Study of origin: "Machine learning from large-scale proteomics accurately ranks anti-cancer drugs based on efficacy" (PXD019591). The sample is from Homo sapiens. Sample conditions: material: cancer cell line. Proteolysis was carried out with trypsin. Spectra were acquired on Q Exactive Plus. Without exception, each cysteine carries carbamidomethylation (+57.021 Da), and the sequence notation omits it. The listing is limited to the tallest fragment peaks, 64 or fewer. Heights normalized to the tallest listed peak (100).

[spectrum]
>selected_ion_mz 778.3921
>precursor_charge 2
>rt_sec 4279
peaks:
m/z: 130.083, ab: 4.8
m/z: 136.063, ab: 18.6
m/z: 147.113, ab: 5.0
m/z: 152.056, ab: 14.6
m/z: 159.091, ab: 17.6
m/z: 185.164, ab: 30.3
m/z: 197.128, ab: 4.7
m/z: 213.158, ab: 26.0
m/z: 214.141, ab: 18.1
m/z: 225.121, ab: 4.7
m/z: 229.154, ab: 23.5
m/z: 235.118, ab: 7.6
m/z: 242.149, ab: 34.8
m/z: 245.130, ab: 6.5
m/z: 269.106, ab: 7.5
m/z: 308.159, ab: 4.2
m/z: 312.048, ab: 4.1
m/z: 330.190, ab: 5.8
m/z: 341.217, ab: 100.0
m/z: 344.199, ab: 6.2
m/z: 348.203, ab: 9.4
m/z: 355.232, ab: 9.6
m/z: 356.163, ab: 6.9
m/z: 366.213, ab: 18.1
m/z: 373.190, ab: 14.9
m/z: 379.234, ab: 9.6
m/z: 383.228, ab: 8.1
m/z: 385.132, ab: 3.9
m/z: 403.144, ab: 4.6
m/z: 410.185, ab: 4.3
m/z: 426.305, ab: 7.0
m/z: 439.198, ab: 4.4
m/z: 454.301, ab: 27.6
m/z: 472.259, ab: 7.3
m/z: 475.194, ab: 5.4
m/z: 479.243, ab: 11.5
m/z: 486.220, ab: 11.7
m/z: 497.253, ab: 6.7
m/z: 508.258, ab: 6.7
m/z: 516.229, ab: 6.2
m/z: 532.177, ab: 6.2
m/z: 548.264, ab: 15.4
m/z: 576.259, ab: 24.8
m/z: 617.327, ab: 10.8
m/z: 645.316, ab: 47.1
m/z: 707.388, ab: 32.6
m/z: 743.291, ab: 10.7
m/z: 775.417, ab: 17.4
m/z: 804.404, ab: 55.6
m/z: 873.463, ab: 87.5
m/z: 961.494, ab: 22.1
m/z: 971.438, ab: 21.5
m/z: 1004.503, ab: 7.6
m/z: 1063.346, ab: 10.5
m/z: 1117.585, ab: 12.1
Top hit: VIQLMPS[Phospho]PIMHPL
Confidence: 0.99
Mods: phosphorylation on S7
Molecular formula: C68H115N16O19PS2
Calculated mass: 1554.7703 Da
Precursor error: -0.4 ppm
Bonds covered: 8 of 12
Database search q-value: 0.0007
Specificity: one end was not made by the enzyme
Order not fixed by the main ion series: V1-I2, P6-S7, P8-I9, P12-L13
Fragment matches:
229.154  y2
366.213  y3
497.253  y4
707.388  y6
971.438  y8
486.220  y8++
213.158  b2
341.217  b3
454.301  b4
348.203  y3-H2O
479.243  y4-H2O
873.463  y8-H3PO4
1004.503  y9-H3PO4
1117.585  y10-H3PO4
185.164  a2
426.305  a4
235.118  int(HP)
242.149  int(IQ)
245.130  int(LM)
269.106  int(MH)
355.232  int(IQL)
373.190  int(QLM)
475.194  int(PS[Phospho]PI)
743.291  int(PS[Phospho]PIMH)